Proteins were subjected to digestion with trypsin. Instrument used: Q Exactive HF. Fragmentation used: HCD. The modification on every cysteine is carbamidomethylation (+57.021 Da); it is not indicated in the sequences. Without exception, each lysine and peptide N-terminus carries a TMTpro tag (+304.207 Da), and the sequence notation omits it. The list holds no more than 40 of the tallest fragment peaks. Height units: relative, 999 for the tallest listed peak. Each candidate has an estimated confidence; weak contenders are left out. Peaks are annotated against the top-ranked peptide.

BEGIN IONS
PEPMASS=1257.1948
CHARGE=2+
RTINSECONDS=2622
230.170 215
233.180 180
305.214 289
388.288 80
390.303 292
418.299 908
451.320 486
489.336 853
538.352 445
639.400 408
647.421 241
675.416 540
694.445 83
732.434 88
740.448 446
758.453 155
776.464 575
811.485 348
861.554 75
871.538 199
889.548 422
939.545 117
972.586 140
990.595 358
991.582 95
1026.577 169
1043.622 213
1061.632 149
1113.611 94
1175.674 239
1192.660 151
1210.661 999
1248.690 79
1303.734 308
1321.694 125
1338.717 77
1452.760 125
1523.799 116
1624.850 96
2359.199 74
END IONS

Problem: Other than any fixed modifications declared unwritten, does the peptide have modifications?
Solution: Nope.

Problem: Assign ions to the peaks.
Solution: 305.21 = whole tag; 390.30 = a1; 418.30 = b1; 451.32 = y1; 489.34 = b2; 538.35 = y2; 639.40 = y3; 647.42 = a3; 675.42 = b3; 740.45 = y4; 758.45 = b4-H2O; 776.46 = b4; 811.49 = y5; 861.55 = a5; 871.54 = b5-H2O; 889.55 = b5; 939.55 = y6; 972.59 = b6-H2O; 990.60 = b6; 1026.58 = y7; 1043.62 = b7-H2O; 1061.63 = b7; 1113.61 = y8; 1175.67 = b8; 1192.66 = y9-H2O; 1210.66 = y9; 1248.69 = precursor-NH3++; 1303.73 = b9; 1321.69 = y10-NH3; 1338.72 = y10; 1452.76 = y11; 1523.80 = y12; 1624.85 = y13

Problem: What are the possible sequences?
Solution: LAWTLTANQPSSQATTSK, probability 0.99